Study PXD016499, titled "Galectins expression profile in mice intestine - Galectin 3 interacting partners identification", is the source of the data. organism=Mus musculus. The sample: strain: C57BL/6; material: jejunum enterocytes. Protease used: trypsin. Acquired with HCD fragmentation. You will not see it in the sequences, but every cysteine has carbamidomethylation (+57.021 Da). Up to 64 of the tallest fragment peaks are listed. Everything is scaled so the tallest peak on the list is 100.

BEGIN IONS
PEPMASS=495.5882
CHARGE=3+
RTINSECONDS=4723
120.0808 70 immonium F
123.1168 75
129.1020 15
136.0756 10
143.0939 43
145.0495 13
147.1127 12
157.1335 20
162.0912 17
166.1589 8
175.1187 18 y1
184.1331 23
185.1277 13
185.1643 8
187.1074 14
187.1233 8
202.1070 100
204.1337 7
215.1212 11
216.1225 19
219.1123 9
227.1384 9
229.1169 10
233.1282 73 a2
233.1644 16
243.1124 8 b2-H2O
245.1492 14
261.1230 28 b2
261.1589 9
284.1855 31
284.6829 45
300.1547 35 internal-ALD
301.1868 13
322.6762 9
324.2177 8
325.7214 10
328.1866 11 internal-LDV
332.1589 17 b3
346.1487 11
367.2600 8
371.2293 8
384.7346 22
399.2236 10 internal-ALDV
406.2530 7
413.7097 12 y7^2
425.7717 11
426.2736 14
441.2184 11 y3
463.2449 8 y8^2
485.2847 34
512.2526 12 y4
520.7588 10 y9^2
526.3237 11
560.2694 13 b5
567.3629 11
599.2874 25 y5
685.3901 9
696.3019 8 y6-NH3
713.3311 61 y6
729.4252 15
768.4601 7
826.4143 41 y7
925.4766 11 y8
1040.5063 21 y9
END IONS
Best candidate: [Acetyl]-AFALDVINSAHER
Confidence: 80%
Precursor neutral mass: 1483.743 Da